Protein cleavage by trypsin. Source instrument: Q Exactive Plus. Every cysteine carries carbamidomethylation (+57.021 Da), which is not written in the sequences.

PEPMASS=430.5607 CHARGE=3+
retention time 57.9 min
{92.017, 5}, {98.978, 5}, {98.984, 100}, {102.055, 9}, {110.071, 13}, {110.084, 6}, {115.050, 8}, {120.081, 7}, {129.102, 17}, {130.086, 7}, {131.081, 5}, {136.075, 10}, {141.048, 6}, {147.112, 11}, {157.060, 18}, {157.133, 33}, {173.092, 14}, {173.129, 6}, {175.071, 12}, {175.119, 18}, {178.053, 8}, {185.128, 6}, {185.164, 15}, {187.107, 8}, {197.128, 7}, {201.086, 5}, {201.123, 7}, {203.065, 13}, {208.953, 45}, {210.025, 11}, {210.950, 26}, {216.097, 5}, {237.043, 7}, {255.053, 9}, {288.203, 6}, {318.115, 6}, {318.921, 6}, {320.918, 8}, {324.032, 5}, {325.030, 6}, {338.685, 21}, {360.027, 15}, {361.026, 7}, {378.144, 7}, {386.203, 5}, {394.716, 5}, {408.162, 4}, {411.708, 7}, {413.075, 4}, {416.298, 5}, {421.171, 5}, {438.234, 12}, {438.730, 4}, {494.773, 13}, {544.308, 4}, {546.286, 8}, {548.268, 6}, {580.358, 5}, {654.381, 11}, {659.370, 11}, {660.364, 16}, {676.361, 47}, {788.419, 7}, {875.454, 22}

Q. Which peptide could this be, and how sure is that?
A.
* SDVLSQDELRK: 99%

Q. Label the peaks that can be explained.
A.
- 875.454: y7
- 129.102: y1-H2O
- 660.364: y5
- 494.773: y8²⁺
- 203.065: b2
- 438.234: y7²⁺
- 175.071: a2
- 147.112: y1
- 102.055: immonium E
- 130.086: y1-NH3
- 788.419: y6
- 394.716: y6²⁺
- 416.298: y3
- 386.203: y6-NH3²⁺
- 544.308: y9²⁺

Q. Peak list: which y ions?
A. y1, y3, y5, y6, y7, y8 and y9.